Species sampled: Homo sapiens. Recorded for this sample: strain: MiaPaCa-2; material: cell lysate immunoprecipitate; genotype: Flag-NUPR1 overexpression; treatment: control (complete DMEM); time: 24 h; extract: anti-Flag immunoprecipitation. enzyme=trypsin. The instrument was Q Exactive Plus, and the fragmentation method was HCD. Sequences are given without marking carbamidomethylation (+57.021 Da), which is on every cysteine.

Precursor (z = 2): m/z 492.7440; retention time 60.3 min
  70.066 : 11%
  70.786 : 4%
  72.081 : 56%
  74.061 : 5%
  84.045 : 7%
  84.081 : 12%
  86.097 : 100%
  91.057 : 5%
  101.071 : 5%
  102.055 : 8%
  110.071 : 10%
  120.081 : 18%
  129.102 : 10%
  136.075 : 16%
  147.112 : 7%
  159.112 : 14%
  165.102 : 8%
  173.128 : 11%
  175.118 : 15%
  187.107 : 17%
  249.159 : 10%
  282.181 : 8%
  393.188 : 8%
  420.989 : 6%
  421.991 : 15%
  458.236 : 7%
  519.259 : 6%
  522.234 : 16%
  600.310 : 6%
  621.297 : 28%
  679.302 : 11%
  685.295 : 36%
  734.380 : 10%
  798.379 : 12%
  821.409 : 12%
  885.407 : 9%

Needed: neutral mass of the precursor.
By the relation M = (m/z − 1.00728) × 2, M is 983.473 Da.

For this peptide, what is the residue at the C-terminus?
Arginine (R).

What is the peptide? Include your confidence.
VSIYEAM[Oxidation]R (prob. 99%)

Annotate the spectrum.
immonium V 72.081 | immonium E-H2O 84.045 | immonium L/I 86.097 | immonium E 102.055 | immonium Y 136.075 | a2 159.112 | y1 175.118 | b2 187.107 | b3-H2O 282.181 | y3 393.188 | y4-CH4SO 458.236 | y4 522.234 | y5-CH4SO 621.297 | y5 685.295 | y6-CH4SO 734.380 | y6 798.379 | y7-CH4SO 821.409 | y7 885.407

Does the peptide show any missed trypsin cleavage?
There are none.

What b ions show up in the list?
b2.

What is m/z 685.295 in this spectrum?
m/z 685.295, ion y5, the last 5 residues (YEAMR), charge 1+.